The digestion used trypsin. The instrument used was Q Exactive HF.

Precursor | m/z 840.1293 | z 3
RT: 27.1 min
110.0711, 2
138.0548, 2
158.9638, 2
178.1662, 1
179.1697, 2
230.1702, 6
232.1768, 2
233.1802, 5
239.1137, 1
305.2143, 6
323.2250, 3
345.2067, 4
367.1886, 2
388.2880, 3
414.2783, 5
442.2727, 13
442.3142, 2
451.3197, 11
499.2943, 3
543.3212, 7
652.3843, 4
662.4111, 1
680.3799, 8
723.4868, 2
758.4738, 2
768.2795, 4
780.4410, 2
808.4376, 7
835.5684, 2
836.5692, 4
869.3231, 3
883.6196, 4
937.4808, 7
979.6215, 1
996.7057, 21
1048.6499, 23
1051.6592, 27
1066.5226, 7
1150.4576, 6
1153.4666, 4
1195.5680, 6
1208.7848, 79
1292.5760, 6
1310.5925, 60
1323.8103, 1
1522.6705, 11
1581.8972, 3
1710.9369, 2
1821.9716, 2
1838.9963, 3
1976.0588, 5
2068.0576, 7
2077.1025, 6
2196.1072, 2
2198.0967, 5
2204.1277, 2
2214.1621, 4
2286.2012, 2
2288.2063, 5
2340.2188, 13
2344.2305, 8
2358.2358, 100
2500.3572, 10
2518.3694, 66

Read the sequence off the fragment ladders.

From precursor m/z 840.1293 and charge 3+, the neutral mass comes to 2517.366 Da.

The y series is read from the C-terminus and starts from water plus a proton (19.018):
y1 451.3197: +432.3019 = K(+304.21)
y2 883.6196: +432.2999 = K(+304.21)
y3 996.7057: +113.0861 = L/I
y5 1208.7848: +212.0791 = a gap that fits D + P (order open)
y6 1323.8103: +115.0255 = D
y8 1581.8972: +258.0869 = maybe E + E
y9 1710.9369: +129.0397 = E
y10 1838.9963: +128.0594 = Q
y11 1976.0588: +137.0625 = H
y12 2077.1025: +101.0437 = T
From the final y ion to the whole peptide (MH+): 441.27 = H with the terminal +304.21

b-ion series, N-terminus onward, starting at 1.007 (a proton):
b1 442.2727: +441.2654 = H with the terminal +304.21
b2 543.3212: +101.0485 = T
b3 680.3799: +137.0587 = H
b4 808.4376: +128.0577 = Q
b5 937.4808: +129.0432 = E
b6 1066.5226: +129.0418 = E
b7 1195.5680: +129.0454 = E
b8 1310.5925: +115.0245 = D
b10 1522.6705: +212.0780 = a gap that fits D + P (order open)
b12 2068.0576: +545.3871 = a gap that fits K(+304.21) + L/I (order open)
The gap from the last b ion to the whole peptide (MH+, less water) is 432.31, which corresponds to K(+304.21)

Putting the steps together: [+304.2071]-HTHQEEED{212.0780}LK[+304.2071]K[+304.2071]. This is not a full sequence. Leu and Ile weigh the same, so both are written L.

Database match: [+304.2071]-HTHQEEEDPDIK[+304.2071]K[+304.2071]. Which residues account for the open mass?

- PD: calculated 212.080, observed 212.0780
Calculated mass 2517.365 Da; observed 2517.366 Da.

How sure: 99%
Peak labels: y1 (451.3197); y2 (883.6196); y2++ (442.3142); y3 (996.7057); y5 (1208.7848); y6 (1323.8103); y6++ (662.4111); y8 (1581.8972); y9 (1710.9369); y10 (1838.9963); y11 (1976.0588); y12 (2077.1025); b1 (442.2727); b2 (543.3212); b3 (680.3799); b4 (808.4376); b5 (937.4808); b6 (1066.5226); b7 (1195.5680); b8 (1310.5925); b10 (1522.6705); b12 (2068.0576); y10-NH3 (1821.9716); b8-H2O (1292.5760); a1 (414.2783); a3 (652.3843); a4 (780.4410); prec (2518.3694); int. TH (239.1137); int. PDIK[+304.2071] (758.4738); immonium H (110.0711); tag ion (305.2143)